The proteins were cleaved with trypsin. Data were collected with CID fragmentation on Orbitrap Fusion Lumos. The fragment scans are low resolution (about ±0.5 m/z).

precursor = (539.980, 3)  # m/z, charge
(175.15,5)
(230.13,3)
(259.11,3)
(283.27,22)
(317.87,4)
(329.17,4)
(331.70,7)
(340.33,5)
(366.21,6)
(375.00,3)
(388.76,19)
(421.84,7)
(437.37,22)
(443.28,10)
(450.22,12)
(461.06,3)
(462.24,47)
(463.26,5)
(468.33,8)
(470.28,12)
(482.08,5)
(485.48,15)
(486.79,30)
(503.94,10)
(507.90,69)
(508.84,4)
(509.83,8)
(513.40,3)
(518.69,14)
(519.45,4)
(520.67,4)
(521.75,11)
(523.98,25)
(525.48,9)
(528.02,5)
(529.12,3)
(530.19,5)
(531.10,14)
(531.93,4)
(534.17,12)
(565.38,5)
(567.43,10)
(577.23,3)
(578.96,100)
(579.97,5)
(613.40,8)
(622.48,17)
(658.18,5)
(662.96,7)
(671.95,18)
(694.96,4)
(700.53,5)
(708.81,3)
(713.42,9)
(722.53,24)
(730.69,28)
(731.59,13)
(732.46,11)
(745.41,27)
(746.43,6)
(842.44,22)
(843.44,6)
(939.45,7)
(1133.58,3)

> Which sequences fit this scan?
* [TMT6plex]-VRPPPPPADSVTR [99%]

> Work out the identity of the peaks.
b9^2	578.96
y4	462.24
y7	745.41
b12^2	722.53
y8	842.44
b6^2	437.37
b5^2	388.76
b11^2	671.95
b10^2	622.48
b2	485.48
y10^2	518.69
prec-18^3	534.17
y9^2	470.28
b8^2	521.75
y11^2	567.43
b12-18^2	713.42
b2-17	468.33
y9	939.45
y8^2	421.84
y8 iso1	843.44
y7 iso1	746.43
b4^2	340.33
b3-17	565.38
y1	175.15
y4 iso1	463.26
b1	329.17
y5	577.23
y11	1133.58
y2-17	259.11

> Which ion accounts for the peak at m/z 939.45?
At m/z 939.45 the ion is y9, which denotes the last 9 residues (PPPADSVTR), charge 1+.

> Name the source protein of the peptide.
Amyloid beta precursor protein binding family B member 2 (APBB2, Q92870), residues 719 to 731.

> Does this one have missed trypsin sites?
No.